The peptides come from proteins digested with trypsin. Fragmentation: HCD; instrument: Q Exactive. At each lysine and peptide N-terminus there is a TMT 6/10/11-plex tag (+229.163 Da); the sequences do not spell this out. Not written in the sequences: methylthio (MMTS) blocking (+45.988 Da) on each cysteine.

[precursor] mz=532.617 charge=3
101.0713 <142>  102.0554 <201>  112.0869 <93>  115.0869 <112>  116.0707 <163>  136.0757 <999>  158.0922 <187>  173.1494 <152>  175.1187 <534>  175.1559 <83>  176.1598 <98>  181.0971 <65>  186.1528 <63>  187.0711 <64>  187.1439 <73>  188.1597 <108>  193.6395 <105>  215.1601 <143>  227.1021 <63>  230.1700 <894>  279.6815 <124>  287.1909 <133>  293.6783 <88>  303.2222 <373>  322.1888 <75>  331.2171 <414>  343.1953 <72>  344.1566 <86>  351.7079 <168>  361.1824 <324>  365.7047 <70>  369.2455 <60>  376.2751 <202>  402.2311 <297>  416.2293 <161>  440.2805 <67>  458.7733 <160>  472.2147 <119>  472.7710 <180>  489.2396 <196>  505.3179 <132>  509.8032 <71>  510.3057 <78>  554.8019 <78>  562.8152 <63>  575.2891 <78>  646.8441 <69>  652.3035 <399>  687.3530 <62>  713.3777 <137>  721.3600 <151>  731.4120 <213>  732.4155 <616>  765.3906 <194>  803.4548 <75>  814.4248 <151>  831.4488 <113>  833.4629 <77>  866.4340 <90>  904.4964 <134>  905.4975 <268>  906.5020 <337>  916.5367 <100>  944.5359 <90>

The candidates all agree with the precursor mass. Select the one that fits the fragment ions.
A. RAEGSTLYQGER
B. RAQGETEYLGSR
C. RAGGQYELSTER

It is A, RAEGSTLYQGER.

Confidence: 99%
Annotated peaks:
101.07 imm(Q)
102.06 imm(E)
112.09 imm(R-NH3)
136.08 imm(Y)
158.09 y1-NH3
175.12 y1
181.10 y3++
193.64 b1++
230.17 intact tag
293.68 b3++
322.19 b4++
344.16 y3-NH3
361.18 y3
365.70 b5++
416.23 b6++
440.28 b2-NH3
472.21 y4-NH3
472.77 b7++
489.24 y4
646.84 b10++
652.30 y5
713.38 b5-NH3
765.39 y6
803.45 a6
814.42 b6-NH3
831.45 b6
866.43 y7
916.54 a7
944.54 b7